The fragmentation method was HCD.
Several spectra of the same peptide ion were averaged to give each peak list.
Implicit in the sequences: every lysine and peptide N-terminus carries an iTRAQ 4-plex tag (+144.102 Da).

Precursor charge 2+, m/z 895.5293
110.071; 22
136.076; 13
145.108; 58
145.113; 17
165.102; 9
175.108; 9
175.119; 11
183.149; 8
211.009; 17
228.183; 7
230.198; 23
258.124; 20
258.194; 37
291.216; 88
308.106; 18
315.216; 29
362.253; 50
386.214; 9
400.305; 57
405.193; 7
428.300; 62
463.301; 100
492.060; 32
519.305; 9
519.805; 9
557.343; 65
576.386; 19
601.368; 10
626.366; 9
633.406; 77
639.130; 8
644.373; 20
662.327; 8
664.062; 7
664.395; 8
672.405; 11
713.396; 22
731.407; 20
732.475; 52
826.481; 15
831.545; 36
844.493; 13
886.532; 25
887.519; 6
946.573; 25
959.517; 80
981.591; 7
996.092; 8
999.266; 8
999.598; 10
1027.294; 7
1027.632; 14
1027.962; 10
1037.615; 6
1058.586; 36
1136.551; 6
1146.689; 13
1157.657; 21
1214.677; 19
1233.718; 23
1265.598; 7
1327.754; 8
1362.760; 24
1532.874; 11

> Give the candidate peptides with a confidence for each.
IGIESSLDVVGITAK
Chance of being right: 99%

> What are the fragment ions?
* 145.11 = tag ion
* 230.20 = a(1)
* 258.19 = b(1)
* 291.22 = y(1)
* 315.22 = b(2)
* 362.25 = y(2)
* 400.31 = a(3)
* 428.30 = b(3)
* 463.30 = y(3)
* 557.34 = b(4)
* 576.39 = y(4)
* 626.37 = b(5)-H2O
* 633.41 = y(5)
* 644.37 = b(5)
* 713.40 = b(6)-H2O
* 731.41 = b(6)
* 732.48 = y(6)
* 826.48 = b(7)-H2O
* 831.55 = y(7)
* 844.49 = b(7)
* 886.53 = p-H2O 2+
* 946.57 = y(8)
* 959.52 = b(8)
* 1058.59 = b(9)
* 1146.69 = y(10)
* 1157.66 = b(10)
* 1214.68 = b(11)
* 1233.72 = y(11)
* 1327.75 = b(12)
* 1362.76 = y(12)
* 1532.87 = y(14)

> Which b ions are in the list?
b1, b2, b3, b4, b5, b6, b7, b8, b9, b10, b11 and b12.